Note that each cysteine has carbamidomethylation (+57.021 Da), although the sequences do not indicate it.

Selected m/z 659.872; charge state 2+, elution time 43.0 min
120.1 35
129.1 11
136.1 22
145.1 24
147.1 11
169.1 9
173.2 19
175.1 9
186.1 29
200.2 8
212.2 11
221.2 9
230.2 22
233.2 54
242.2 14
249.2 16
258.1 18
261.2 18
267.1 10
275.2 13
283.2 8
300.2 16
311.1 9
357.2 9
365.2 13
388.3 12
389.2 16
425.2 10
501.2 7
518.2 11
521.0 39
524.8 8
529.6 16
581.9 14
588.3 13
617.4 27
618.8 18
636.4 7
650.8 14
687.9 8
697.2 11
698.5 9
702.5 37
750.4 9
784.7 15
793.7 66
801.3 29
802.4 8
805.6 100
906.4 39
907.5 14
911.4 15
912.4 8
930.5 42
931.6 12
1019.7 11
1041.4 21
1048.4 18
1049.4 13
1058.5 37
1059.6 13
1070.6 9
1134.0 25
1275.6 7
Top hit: FLQEVNSLIQK
How sure: 99%
Mods: none
Elemental formula: C60H99N15O18
Monoisotopic mass: 1317.7293 Da
Explained intensity: 35%
Bond coverage: 8 of 10
Precursor neutral mass: 1317.729 Da
Order not shown by the fragments: F1-L2, S7-L8
What each peak is:
ion	m/z
y1	147.1
y2	275.2
y3	388.3
y5	588.3
y6	702.5
y8	930.5
y9	1058.5
b2	261.2
b3	389.2
b4	518.2
b5	617.4
y1-H2O	129.1
y2-NH3	258.1
y9-H2O 2+	521.0
a2	233.2
b7-NH3 or y7	801.3
p-H2O 2+	650.8
y8 isotope	931.6
y9 isotope	1059.6

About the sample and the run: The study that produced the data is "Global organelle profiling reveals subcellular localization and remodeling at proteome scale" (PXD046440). The study covers Homo sapiens and Human coronavirus OC43. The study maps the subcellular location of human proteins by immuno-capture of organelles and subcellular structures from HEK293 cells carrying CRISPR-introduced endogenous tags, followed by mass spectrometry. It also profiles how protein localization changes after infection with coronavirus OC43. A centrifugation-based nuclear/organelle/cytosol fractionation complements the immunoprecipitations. For digestion, trypsin was used. Fragmentation was carried out by HCD, with Orbitrap Fusion Lumos as the instrument. Fragment m/z values are accurate only to about 0.5.